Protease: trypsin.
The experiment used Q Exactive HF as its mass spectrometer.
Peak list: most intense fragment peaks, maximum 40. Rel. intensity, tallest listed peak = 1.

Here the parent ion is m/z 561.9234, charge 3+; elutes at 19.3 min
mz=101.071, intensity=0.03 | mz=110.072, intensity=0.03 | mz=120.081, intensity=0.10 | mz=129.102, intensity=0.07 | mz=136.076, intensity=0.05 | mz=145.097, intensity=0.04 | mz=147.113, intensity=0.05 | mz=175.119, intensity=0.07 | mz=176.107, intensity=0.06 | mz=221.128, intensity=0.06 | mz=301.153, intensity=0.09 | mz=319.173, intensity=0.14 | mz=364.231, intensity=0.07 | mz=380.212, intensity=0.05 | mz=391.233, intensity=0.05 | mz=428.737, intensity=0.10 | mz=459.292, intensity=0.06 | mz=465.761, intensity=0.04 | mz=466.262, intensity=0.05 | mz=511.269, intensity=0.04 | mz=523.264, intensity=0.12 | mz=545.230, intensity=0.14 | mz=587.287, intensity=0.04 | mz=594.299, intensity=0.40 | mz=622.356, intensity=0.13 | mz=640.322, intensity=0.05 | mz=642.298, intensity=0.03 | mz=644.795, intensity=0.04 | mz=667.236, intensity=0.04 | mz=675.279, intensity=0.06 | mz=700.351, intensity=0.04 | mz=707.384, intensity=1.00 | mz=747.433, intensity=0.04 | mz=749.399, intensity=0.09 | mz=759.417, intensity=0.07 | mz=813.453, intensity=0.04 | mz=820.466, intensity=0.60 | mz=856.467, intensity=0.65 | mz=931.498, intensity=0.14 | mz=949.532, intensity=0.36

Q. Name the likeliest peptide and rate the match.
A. FTM(ox)DGEMPHYLQAK
Est. probability: 0.98
Alternatives: none

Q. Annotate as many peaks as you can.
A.
101.071 Imm-Q
110.072 Imm-H
120.081 Imm-F
129.102 y1-H2O
136.076 Imm-Y
147.113 y1
221.128 a2
380.212 y6^2+
428.737 y7^2+
459.292 y4
511.269 int. PHYL
587.287 y10^2+
622.356 y5
644.795 y11^2+
759.417 y6
856.467 y7

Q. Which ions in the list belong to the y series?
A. y1, y4, y5, y6, y7, y10 and y11.